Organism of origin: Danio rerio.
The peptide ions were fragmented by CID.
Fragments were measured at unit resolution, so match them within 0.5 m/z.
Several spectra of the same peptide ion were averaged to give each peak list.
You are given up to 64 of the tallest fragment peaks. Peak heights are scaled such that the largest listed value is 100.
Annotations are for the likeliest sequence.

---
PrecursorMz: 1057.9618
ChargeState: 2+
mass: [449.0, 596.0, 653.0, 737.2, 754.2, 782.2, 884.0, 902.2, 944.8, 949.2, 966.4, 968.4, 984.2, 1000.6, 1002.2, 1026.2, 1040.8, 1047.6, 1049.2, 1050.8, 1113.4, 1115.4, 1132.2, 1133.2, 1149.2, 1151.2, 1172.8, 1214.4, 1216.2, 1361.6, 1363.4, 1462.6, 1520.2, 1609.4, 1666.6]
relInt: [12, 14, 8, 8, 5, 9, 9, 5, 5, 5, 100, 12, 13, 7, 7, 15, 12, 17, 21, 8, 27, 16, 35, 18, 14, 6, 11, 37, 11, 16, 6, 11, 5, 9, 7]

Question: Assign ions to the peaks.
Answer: 449.0 y4, 596.0 y5 +F, 782.2 y6 +W, 966.4 y8 +PS, 1113.4 y9 +M[Oxidation], 1214.4 y10 +T, 1361.6 y11 +F, 1462.6 y12 +T, 1609.4 y13 +F, 1000.6 y16^2+ +NEF, 653.0 b5, 754.2 b6 +T, 1002.2 b8 +FT, 1149.2 b9 +M[Oxidation], 1666.6 b13, 949.2 y8-NH3, 737.2 b6-NH3, 884.0 b7-NH3, 984.2 b8-H2O, 1132.2 b9-NH3, 1133.2 b9-NH3 iso1

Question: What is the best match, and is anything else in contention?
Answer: DNEFFTFTM[Oxidation]PSWFSTNK
Estimated confidence: high

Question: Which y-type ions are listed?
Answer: y4, y5, y6, y8, y9, y10, y11, y12, y13 and y16.

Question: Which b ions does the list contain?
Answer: b5, b6, b8, b9 and b13.

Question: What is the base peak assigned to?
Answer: Assignment for m/z 966.4: y8, i.e. the last 8 residues (PSWFSTNK), charge 1+.

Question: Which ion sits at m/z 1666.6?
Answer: The annotation at m/z 1666.6 is b13, which stands for the first 13 residues (DNEFFTFTMPSWF), charge 1+.